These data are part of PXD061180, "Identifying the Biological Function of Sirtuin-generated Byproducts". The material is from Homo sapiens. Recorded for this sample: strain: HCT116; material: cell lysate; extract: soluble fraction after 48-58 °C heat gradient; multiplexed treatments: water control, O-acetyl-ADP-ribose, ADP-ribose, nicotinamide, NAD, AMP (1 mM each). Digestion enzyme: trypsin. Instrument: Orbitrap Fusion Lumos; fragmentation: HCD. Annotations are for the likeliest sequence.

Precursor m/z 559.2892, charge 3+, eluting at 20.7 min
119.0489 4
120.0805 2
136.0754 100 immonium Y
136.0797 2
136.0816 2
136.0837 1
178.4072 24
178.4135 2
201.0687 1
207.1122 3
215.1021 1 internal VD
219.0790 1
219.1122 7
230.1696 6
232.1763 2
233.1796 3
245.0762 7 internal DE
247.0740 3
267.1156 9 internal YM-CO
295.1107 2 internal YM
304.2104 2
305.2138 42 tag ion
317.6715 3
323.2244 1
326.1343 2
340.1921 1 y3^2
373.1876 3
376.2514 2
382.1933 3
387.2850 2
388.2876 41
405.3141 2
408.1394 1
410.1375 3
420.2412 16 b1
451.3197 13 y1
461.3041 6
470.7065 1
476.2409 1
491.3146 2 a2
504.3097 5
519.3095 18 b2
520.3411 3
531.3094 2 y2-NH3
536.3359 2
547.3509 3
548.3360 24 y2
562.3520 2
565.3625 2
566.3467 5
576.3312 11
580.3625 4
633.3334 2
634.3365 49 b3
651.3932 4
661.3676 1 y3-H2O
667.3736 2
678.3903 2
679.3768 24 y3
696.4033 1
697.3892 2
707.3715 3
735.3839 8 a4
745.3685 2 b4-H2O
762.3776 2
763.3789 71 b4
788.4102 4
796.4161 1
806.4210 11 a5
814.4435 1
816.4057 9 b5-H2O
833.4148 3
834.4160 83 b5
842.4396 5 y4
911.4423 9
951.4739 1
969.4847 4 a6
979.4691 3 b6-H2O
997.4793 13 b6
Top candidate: [TMTpro]-DVDEAYMN[Ammonia-loss]K[TMTpro] (confidence 75%)
Measured neutral mass: 1674.846 Da